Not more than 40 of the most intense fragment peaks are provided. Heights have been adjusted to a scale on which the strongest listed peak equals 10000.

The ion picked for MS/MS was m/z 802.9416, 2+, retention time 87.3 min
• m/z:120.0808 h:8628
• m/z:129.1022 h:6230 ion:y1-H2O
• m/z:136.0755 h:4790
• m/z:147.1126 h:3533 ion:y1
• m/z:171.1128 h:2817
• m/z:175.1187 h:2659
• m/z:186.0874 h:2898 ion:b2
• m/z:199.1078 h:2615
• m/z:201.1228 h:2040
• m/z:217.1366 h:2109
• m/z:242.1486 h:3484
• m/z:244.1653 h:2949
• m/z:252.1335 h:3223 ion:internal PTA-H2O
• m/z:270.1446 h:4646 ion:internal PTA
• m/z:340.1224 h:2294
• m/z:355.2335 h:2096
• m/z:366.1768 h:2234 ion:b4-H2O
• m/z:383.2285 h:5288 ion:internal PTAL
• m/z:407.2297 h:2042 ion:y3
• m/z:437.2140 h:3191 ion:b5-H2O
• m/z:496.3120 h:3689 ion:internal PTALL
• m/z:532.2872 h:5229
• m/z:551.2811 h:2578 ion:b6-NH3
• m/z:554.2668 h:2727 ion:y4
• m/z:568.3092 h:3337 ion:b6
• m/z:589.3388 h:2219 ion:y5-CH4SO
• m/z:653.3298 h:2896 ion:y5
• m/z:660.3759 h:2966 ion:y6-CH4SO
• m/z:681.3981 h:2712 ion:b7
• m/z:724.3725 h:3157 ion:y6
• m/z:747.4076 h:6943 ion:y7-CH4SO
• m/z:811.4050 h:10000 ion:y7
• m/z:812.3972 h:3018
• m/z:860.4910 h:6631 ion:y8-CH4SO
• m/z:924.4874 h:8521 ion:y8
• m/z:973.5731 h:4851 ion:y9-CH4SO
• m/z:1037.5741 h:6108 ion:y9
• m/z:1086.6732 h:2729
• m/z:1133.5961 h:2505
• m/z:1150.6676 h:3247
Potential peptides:
#1 ANPTALLLSAVM(+15.99)M(+15.99)LK, probability 0.99
Chemical formula: C70H125N17O21S2 | Calculated mass: 1603.8677 Da | Precursor mass error: +0.6 ppm | Matched intensity: 66% | Cleavages seen: 9 of 14 | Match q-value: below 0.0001 | Protein: Isocitrate dehydrogenase [NAD] subunit, mitochondrial (100115212, A0A7M7Q8T7) | Position in protein: 310-324 | Taxon: Nasonia vitripennis | Measured neutral mass: 1603.869 Da | Order not shown by the fragments: A1-N2, P3-L6, M13-L14

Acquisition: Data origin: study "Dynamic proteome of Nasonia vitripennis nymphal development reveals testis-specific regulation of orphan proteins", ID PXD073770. organism=Nasonia vitripennis. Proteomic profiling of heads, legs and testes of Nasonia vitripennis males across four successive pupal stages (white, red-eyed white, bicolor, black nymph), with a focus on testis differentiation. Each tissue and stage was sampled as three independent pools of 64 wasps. Proteins were cut into peptides with trypsin. Instrument = Q Exactive HF.